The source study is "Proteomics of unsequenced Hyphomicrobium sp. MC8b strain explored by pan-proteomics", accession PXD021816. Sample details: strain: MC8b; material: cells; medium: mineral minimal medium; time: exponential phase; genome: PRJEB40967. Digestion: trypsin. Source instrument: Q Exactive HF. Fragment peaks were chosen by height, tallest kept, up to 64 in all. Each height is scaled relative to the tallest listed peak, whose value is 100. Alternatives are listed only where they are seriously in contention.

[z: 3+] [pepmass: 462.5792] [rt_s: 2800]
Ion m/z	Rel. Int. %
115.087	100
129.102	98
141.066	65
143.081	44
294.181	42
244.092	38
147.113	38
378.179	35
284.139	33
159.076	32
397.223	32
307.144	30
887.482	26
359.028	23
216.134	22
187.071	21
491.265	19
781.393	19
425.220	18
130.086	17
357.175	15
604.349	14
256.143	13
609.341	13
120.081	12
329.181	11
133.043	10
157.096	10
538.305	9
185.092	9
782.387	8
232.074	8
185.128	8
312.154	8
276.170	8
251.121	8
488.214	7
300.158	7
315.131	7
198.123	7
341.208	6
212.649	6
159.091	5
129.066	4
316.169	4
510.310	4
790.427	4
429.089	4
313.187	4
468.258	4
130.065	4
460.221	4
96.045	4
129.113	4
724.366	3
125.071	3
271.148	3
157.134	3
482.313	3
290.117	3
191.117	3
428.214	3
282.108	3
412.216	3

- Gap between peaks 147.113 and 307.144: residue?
  The match is cysteine (C) with carbamidomethylation: gap 160.031, residue mass 160.031.

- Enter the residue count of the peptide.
  Length: 12 residues.

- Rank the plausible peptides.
  ADPSKPWLIAC(cam)K - almost certain

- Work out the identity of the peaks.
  {"129.102": "y1-H2O", "147.113": "y1", "378.179": "y3", "159.076": "a2", "397.223": "internal-PWL", "307.144": "y2", "887.482": "y7", "187.071": "b2", "491.265": "y4", "130.086": "y1-NH3", "604.349": "y5", "133.043": "immonium C(cam)", "782.387": "b7", "159.091": "immonium W", "510.310": "internal-PWLI", "790.427": "y6", "313.187": "internal-PSK", "290.117": "y2-NH3", "428.214": "internal-DPSK"}

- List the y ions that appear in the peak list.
  y1, y2, y3, y4, y5, y6 and y7.

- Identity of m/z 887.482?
  The signal at m/z 887.482 is annotated y7: the last 7 residues (PWLIACK), charge 1+.